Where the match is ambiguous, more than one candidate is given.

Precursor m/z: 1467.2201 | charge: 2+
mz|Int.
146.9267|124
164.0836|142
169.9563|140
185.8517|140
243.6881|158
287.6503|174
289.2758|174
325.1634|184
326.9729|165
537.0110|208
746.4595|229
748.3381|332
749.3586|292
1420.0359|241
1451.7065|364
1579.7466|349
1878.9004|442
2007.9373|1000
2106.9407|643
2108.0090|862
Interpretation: LNSGDNLIVEEAVQELNSFLAQENMR
Confidence: low, 60%
Explained peaks:
748.34 → y6
1579.75 → y13
1878.90 → y16
2007.94 → y17

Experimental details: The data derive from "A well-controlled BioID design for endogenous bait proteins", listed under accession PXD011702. This one is from Homo sapiens. The study develops a BioID proximity-labelling design for endogenous p53 in which a T2A-BirA* module is knocked into the TP53 locus and a base editor converts T2A cleavage into a p53-BirA* fusion, giving isogenic control and bait populations. Endogenous-design samples are compared with forced overexpression of p53-BirA* and parental controls by label-free quantification after doxorubicin treatment, in biological triplicate. HCT116 cells, doxorubicin 1 µM and biotin 50 µM for 24 h, RIPA lysis, streptavidin bead enrichment of biotinylated proteins, on-bead trypsin digestion, label-free LC-MS/MS on Q Exactive (HCD). Recorded for this sample: strain: HCT116; material: cells; treatment: doxorubicin and biotin; dose: doxorubicin 1 µM; biotin 50 µM; time: 24 h; medium: McCoy's 5A with dialyzed FBS; extract: streptavidin enrichment of biotinylated proteins. Digestion protease: trypsin. Mass spectrometer: Q Exactive. Peaks come from MaxQuant's processed lists, in which most multiply charged fragments are given as 1+.